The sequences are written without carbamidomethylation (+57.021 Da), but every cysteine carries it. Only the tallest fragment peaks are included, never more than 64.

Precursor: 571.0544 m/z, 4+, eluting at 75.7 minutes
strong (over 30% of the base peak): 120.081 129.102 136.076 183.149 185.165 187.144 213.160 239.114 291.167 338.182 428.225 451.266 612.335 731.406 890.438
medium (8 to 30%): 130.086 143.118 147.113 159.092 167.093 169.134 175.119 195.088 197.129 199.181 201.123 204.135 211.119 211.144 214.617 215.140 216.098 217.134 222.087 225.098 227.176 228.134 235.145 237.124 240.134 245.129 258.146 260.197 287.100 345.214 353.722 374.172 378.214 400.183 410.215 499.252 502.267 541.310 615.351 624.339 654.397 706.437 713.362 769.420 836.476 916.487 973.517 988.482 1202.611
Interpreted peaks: 147.113 y1 +K; 204.135 y2 +G; 291.167 y3 +S; 428.225 y4 +H; 214.617 y4++; 541.310 y5 +L; 654.397 y6 +L; 769.420 y7 +D; 916.487 y8 +F; 973.517 y9 +G; 239.114 b2 +TH; 338.182 b3 +V; 451.266 b4 +L; 129.102 y1-H2O; 130.086 y1-NH3; 410.215 y4-H2O; 217.134 b4-H2O++; 211.119 a2; 374.172 int(PFE); 502.267 int(PFEK); 615.351 int(PFEKI); 120.081 F immonium
Rank 1: THVLPFEKINEGFDLLHSGK
Conf.: almost certain, 99%
Molecular formula: C105H161N27O30
Monoisotopic mass: 2280.1903 Da
Error: -0.8 ppm
Matched intensity: 45%
Bonds covered: 12 of 19
Neutral mass: 2280.188 Da

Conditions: The biological material was derived from Homo sapiens. Conditions of this sample: clinical group: histologically normal; time: fetal; material: liver; extract: basic reversed-phase peptide fractionation; method: basic reversed-phase fractionation, LTQ Orbitrap Elite; fraction: 02. Tandem mass spectra were obtained by HCD.